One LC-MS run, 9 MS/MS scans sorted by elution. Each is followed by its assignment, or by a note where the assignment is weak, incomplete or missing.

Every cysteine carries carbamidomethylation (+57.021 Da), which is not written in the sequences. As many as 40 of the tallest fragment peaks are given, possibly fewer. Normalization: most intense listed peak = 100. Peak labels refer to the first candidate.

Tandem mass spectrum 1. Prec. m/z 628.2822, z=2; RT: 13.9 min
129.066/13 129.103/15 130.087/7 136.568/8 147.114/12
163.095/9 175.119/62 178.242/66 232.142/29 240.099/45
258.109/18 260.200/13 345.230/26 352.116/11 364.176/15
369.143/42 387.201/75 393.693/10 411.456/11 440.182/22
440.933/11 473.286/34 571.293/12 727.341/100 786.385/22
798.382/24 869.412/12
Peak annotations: 175.119 -> y(1) +R | 387.201 -> y(3) +PD | 727.341 -> y(7) | 364.176 -> y(7)++ | 798.382 -> y(8) +A | 869.412 -> y(9) +A | 258.109 -> b(2) +EQ | 240.099 -> b(2)-H2O | 369.143 -> b(3)-H2O | 440.182 -> b(4)-H2O | 129.066 -> internal GA
Peptide: EQEAAPGADPDR - strong
Chemical formula: C50H78N16O22; Organism: Moorella thermoacetica

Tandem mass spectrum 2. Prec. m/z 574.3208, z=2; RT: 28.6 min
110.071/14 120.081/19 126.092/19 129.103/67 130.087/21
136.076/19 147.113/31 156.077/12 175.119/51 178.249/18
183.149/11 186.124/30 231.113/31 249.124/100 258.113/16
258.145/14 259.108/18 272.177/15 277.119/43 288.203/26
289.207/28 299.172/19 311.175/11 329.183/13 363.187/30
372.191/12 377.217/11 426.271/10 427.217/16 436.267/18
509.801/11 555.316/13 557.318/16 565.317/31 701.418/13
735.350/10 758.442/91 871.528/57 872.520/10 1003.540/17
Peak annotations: 147.113 -> y(1) +K | 363.187 -> y(3) +SE | 701.418 -> y(6) +KPL | 758.442 -> y(7) +G | 871.528 -> y(8) +L | 436.267 -> y(8)++ | 509.801 -> y(9)++ +F | 277.119 -> b(2) +EF | 129.103 -> y(1)-H2O | 130.087 -> y(1)-NH3 | 258.145 -> y(2)-H2O | 555.316 -> y(5)-H2O | 259.108 -> b(2)-H2O | 372.191 -> b(3)-H2O | 249.124 -> a(2) | 565.317 -> precursor-H2O++ | 186.124 -> internal GK | 426.271 -> internal KPLS | 427.217 -> internal PLSE | 120.081 -> imm. F
Peptide: EFLGKPLSEK - very strong
Chemical formula: C53H86N12O16

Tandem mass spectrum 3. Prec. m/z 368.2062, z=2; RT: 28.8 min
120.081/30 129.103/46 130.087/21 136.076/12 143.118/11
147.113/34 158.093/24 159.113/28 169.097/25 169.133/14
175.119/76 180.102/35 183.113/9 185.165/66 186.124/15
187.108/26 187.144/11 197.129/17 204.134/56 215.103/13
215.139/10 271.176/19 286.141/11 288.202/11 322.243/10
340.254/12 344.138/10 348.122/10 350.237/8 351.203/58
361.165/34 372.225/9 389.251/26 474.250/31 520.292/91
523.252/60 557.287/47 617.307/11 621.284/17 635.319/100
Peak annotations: 147.113 -> y(1) +K | 204.134 -> y(2) +G | 351.203 -> y(3) +F | 523.252 -> y(5) +GD | 129.103 -> y(1)-H2O | 130.087 -> y(1)-NH3 | 186.124 -> y(2)-H2O | 187.108 -> y(2)-NH3 | 185.165 -> a(2) | 286.141 -> internal IGD | 120.081 -> imm. F
Peptide: VIGDFGK - moderate

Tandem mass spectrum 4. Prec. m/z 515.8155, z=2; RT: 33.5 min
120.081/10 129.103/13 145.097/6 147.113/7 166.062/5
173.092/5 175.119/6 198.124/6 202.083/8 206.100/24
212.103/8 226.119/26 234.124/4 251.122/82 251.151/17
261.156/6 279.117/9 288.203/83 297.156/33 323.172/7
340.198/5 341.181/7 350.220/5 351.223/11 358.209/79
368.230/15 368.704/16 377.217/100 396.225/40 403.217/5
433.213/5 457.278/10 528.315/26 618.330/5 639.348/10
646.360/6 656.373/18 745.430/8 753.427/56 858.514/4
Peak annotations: -
Peptide: no confident match
Part of the spectrum fits: MFPQAVPNK/2 at m/z 516.27, with 147.113 -> y(1) | 261.156 -> y(2) | 279.117 -> b(2) | 358.209 -> y(3) | 457.278 -> y(4) | 528.315 -> y(5) | 656.373 -> y(6) | 753.427 -> y(7)

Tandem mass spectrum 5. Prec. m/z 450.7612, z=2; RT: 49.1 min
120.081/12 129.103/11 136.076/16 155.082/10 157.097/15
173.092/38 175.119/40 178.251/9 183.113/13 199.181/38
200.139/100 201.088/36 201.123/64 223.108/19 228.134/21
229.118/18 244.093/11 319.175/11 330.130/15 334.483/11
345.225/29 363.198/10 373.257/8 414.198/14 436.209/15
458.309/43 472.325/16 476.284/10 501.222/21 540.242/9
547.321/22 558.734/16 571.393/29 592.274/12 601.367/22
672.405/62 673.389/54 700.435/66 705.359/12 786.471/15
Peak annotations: 175.119 -> y(1) +R | 345.225 -> y(3) +GL | 458.309 -> y(4) +L | 571.393 -> y(5) +I | 700.435 -> y(6) +E | 201.088 -> b(2) +AE | 330.130 -> b(3) +E | 173.092 -> a(2)
Peptide: AEEILGLR - strong
Chemical formula: C39H69N11O13
Further peaks fit a co-eluting peptide: HPEVELVALTSR/3 at m/z 450.92, with 363.198 -> y(3) | 476.284 -> y(4) | 547.321 -> y(5) | 592.274 -> b(5) | 705.359 -> b(6)

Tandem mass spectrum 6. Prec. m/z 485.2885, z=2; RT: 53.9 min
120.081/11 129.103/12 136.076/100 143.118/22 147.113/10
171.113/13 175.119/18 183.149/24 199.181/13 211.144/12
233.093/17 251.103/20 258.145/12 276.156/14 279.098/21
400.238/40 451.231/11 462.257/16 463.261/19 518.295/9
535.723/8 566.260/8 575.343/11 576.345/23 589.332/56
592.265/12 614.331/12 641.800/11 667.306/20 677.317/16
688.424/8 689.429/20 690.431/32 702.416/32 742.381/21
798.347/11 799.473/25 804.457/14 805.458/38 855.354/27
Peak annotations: 175.119 -> y(1) +R | 518.295 -> y(4) +ETL | 589.332 -> y(5) +A | 702.416 -> y(6) +L | 799.473 -> y(7) +P | 400.238 -> y(7)++ | 171.113 -> b(2) +GL | 143.118 -> a(2)
Peptide: GLPLAETLR - strong
Chemical formula: C43H76N12O13
Further peaks fit a co-eluting peptide: LGMTDFER/2 at m/z 484.73, with 451.231 -> y(3) | 566.260 -> y(4) | 667.306 -> y(5) | 798.347 -> y(6)

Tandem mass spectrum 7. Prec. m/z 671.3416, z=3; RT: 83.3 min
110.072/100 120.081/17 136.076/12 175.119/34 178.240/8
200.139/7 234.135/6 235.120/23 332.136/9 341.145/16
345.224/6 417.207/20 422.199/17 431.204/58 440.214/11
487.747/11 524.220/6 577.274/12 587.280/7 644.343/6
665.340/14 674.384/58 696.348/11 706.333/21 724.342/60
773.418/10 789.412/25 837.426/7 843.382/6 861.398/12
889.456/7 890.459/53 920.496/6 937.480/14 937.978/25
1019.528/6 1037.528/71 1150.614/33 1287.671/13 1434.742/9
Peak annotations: -
Peptide: unassigned

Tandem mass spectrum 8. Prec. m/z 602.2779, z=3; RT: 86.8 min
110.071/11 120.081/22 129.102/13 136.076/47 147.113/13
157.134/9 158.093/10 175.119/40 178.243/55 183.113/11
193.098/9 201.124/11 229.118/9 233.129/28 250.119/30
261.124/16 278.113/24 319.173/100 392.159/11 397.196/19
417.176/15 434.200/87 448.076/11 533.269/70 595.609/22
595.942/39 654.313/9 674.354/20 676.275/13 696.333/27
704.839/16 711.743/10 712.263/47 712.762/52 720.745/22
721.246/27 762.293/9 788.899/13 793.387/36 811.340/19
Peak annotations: -
Peptide: none found

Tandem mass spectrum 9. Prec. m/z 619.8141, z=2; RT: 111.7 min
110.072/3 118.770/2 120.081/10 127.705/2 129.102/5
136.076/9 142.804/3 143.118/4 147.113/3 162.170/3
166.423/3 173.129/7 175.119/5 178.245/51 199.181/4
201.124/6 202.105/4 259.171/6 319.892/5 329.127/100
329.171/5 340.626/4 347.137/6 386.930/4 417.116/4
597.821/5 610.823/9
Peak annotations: -
Peptide: no peptide assigned

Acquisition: Sampled organism(s): Moorella thermoacetica ATCC 39073. Sample details: strain: ATCC 39073. The enzyme used for digestion was trypsin. The measurements used Orbitrap Fusion Lumos as the mass spectrometer and HCD for fragmentation.